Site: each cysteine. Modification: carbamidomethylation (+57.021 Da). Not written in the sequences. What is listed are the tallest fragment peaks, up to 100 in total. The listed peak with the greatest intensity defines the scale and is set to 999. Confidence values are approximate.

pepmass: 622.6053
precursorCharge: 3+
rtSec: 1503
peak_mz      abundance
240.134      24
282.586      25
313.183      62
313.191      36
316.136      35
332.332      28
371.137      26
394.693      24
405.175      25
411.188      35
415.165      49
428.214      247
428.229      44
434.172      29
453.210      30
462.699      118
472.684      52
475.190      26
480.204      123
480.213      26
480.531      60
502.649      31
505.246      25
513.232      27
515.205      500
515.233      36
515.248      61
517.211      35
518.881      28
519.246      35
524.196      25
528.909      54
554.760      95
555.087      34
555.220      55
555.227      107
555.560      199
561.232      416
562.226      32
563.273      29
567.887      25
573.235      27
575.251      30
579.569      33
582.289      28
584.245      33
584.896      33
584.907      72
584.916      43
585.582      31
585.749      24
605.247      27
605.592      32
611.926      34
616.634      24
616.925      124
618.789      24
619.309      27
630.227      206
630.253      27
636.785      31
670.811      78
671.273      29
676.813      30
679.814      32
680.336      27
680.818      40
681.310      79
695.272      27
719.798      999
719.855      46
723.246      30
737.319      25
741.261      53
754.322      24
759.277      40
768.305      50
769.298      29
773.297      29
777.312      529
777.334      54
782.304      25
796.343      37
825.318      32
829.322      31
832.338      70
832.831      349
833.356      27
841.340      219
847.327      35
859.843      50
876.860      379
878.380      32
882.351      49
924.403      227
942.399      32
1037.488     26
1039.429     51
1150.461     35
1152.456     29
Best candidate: LAQDPY[Phospho]RLAQDPY[Phospho]R
Certainty: 0.99
Modified residues: phosphorylation on Y6 and phosphorylation on Y13; Calculated monoisotopic mass: 1864.7910 Da; Error: +1.6 ppm; Bonds covered: 11 of 13; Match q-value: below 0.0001; Protein match: Protein SON (SON, P18583); Neutral mass: 1864.794 Da; Order not fixed by the main ion series: P12-R14
Peaks accounted for:
* 313.183 = b3
* 371.137 = y5-NH3++
* 411.188 = b4-NH3
* 415.165 = y6++
* 428.214 = b4
* 462.699 = b7++
* 515.205 = y3
* 519.246 = b8++
* 554.760 = b9++
* 561.232 = y12+++
* 584.907 = y13+++
* 616.925 = parent-NH3+++
* 618.789 = b10++
* 630.227 = y4
* 671.273 = y9++
* 681.310 = internal-PY[Phospho]RLA
* 719.798 = y10++
* 741.261 = y5-NH3
* 768.305 = b6
* 777.312 = y11++
* 829.322 = y6
* 832.338 = y12-H2O++
* 832.831 = y12-NH3++
* 841.340 = y12++
* 876.860 = y13++
* 924.403 = b7
* 942.399 = y7
* 1037.488 = b8

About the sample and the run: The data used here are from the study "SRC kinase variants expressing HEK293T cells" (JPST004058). Sampled organism(s): Homo sapiens. Sample conditions: strain: HEK293T; material: cell lysate; extract: TiO2 phosphopeptide enrichment. The proteins were cleaved with trypsin.